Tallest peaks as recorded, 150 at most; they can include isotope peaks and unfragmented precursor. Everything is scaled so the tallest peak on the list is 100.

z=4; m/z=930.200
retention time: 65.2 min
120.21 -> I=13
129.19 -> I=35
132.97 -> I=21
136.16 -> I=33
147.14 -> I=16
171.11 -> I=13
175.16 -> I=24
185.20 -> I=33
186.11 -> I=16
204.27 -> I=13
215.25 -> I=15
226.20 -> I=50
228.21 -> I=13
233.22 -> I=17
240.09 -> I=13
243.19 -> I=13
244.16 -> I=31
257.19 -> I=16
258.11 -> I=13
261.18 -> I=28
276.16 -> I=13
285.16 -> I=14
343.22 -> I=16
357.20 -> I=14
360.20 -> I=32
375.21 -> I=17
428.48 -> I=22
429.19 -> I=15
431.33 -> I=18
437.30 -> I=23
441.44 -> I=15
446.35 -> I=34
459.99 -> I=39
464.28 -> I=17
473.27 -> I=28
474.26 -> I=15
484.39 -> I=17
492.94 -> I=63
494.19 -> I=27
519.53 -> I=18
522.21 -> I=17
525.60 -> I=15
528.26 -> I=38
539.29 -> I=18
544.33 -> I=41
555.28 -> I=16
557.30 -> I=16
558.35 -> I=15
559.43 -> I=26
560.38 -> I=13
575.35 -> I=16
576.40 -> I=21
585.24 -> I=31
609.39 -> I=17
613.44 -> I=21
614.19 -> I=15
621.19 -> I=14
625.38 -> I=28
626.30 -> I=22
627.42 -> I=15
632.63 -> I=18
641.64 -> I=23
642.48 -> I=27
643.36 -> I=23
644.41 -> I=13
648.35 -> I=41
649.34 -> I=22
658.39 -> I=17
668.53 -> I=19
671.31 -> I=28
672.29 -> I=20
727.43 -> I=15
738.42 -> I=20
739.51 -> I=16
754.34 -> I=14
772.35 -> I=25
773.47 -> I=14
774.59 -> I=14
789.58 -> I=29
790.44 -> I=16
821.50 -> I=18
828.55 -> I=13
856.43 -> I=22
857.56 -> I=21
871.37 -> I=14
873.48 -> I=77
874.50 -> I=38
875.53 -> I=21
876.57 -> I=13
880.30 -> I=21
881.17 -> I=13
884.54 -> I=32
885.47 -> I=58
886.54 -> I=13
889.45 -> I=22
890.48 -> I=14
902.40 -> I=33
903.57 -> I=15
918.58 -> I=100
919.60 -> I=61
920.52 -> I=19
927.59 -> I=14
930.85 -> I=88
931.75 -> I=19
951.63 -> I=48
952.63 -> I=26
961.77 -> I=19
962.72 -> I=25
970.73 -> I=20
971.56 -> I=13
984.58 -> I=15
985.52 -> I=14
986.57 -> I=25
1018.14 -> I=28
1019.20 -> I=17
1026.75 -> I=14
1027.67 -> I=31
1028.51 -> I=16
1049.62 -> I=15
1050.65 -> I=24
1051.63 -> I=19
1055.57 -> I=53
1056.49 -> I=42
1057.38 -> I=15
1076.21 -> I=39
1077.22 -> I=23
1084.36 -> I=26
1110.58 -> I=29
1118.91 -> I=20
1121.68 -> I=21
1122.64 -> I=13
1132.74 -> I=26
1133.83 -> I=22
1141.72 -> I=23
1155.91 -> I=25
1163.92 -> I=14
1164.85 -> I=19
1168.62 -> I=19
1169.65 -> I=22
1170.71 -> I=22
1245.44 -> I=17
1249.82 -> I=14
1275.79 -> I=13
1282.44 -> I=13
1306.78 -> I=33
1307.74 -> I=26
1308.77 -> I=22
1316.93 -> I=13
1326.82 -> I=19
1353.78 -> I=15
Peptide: QSWHSYIPYTDRIEYLGGC(+57.02)VNEMPYVLAVEK
Probability: 0.99
Mods: carbamidomethylation on C19
Formula: C169H249N41O50S2
Share of listed intensity explained: 16%
Bond coverage: 13 of 30
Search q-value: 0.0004
Protein: NADH-quinone oxidoreductase subunit C/D (nuoC, Q8XCW9)
Measured neutral mass: 3716.771 Da
Residues the ladder does not order: Q1-H4, S5-I7, P8-Y15, L16-G17, G18-E22
Identified fragments: y1-H2O (129.19) | imm Y (136.16) | y1 (147.14) | y2 (276.16) | y3 (375.21) | y4 (446.35) | y8^2 (459.99) | b4 (539.29) | y5 (559.43) | y6 (658.39) | y7 (821.50) | b7 (902.40) | b7 13C (903.57) | y8 (918.58) | y8 13C (919.60) | b15^2 (970.73) | y9 (1049.62) | b17^2 (1055.57)

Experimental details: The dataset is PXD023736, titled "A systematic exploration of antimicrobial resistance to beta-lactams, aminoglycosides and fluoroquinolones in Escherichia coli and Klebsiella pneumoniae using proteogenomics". Derived from Escherichia coli. Sample details: material: cell pellet; medium: Mueller-Hinton II broth; time: overnight culture. Protein digestion was performed with trypsin. Which instrument and fragmentation? Orbitrap Fusion Lumos and HCD. Fragment m/z values are accurate only to about 0.5.